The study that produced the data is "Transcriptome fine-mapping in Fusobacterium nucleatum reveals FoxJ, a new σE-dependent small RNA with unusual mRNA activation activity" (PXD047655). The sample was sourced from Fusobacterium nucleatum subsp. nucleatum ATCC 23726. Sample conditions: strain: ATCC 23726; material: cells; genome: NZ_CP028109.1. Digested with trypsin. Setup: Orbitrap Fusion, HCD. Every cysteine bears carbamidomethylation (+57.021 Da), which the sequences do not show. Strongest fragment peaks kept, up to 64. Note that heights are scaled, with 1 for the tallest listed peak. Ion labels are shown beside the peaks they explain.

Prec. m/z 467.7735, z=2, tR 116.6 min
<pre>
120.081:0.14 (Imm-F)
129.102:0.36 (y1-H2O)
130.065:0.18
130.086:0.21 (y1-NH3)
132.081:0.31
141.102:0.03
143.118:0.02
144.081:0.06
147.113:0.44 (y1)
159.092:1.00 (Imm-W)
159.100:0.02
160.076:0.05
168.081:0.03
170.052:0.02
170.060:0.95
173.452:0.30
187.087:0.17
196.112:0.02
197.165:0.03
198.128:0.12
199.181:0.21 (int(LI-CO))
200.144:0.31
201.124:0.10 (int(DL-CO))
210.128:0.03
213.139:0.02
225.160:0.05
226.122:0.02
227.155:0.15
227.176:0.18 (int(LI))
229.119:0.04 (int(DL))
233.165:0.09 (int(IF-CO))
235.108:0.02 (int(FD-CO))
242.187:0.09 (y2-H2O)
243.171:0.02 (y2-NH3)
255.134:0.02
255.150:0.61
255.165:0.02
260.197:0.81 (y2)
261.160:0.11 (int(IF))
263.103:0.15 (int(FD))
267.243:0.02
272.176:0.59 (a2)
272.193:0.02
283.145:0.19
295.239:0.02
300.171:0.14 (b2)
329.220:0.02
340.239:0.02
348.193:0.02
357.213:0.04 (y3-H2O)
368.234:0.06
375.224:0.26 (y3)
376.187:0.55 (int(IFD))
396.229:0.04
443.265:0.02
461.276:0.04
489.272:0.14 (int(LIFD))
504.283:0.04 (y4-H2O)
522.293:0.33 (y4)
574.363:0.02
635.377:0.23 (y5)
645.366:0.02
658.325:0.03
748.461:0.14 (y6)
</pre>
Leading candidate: WLIFDLK (secure, 99%)
Modified residues: none
Elemental formula: C48H71N9O10
Calculated mass: 933.5324 Da
Intensity explained: 61%
Cleavages seen: 6 of 6
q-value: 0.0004
Taxon: Fusobacterium nucleatum